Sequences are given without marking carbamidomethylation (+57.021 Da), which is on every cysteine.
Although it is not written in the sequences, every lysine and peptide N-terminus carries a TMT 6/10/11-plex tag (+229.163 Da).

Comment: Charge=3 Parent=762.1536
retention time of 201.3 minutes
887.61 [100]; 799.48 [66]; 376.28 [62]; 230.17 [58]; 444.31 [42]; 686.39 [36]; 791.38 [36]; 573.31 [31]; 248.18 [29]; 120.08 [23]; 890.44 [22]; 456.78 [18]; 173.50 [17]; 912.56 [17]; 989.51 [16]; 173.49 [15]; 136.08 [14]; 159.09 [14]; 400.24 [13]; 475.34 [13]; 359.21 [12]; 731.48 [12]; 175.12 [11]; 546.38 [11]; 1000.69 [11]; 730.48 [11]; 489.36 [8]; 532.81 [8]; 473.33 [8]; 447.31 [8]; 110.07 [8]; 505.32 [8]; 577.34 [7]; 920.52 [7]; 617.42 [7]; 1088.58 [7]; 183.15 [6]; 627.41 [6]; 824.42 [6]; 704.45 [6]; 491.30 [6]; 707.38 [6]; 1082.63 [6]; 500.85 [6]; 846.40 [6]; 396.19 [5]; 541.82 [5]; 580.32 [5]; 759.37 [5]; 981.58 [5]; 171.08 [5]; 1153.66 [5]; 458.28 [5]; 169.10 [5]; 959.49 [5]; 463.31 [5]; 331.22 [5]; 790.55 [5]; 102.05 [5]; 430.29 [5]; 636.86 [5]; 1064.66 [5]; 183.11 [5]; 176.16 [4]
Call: EVDILISTALIPGKK
Confidence: secure
Theoretical neutral mass: 2283.4386 Da | Measured neutral mass: 2283.439 Da
Peak labels: {"y1+": 376.28, "y3+": 790.55, "y4+": 887.61, "y4++": 444.31, "y5+": 1000.69, "y5++": 500.85, "b1+": 359.21, "b2+": 458.28, "b3+": 573.31, "b4+": 686.39, "b5+": 799.48, "b6+": 912.56, "b7-H2O+": 981.58, "b8-H2O+": 1082.63, "b9-H2O+": 1153.66, "a1+": 331.22, "a2+": 430.29, "immonium E": 102.05, "tag ion": 230.17}

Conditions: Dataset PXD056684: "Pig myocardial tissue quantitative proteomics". The sample under study is from Sus scrofa domesticus. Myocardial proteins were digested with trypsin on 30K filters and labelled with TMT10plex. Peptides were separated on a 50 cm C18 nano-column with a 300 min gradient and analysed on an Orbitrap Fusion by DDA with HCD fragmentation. Enzymatic digestion was performed using trypsin. MS/MS on Orbitrap Fusion, fragmentation by HCD.